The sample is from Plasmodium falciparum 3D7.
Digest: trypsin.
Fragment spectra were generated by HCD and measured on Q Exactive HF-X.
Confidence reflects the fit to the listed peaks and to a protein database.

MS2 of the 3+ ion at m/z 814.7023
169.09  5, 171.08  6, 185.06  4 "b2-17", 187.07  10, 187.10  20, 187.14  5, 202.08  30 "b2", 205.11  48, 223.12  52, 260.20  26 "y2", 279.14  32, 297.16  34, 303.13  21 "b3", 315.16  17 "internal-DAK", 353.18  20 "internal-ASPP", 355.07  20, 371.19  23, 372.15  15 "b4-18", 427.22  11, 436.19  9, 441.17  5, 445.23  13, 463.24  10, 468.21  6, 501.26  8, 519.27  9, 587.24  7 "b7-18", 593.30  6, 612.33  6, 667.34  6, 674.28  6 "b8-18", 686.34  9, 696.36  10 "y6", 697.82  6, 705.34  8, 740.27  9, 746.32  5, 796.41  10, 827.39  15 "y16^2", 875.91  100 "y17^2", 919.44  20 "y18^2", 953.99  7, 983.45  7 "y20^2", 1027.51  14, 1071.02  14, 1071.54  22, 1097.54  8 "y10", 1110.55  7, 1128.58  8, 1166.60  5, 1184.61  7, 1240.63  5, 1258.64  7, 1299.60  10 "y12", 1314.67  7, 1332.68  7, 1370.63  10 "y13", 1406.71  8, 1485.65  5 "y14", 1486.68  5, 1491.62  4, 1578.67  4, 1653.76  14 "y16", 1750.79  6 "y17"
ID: SNTSSGASPPADASDSDAKSYADLK (0.99)
Modified residues: none
Elemental formula: C99H156N28O44
Calculated mass: 2441.0830 Da
Precursor mass error: +0.8 ppm
Intensity explained: 40%
Bond coverage: 12 of 24
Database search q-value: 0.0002
Protein's organism: Plasmodium falciparum
Order taken from the database: S1-N2, G6-A7, P10-A11, S14-D15, S16-K19, S20-D23, L24-K25